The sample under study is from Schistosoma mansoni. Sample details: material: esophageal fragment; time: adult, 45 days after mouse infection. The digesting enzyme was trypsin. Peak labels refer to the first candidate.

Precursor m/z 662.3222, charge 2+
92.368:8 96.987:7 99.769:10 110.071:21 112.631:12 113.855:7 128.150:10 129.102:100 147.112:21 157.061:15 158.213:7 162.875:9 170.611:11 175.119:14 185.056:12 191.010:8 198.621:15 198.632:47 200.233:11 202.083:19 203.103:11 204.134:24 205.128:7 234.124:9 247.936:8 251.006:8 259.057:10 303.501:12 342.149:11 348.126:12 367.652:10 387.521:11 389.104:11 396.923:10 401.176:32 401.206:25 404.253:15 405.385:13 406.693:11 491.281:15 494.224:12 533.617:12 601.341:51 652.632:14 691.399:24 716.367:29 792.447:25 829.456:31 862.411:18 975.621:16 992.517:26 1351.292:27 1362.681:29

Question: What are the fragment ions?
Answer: 129.102: y1-H2O, 792.447: y8, 691.399: y7, 204.134: y2, 147.112: y1, 202.083: b2, 404.253: y4, 491.281: y5, 185.056: b2-NH3

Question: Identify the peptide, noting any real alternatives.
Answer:
* SNSNETSISSIGK 99%
Probably mixed in: SDKYLDQGIQR (2+, m/z 661.84): 175.119: y1, 494.224: b4, 601.341: y5, 716.367: y6, 829.456: y7, 992.517: y8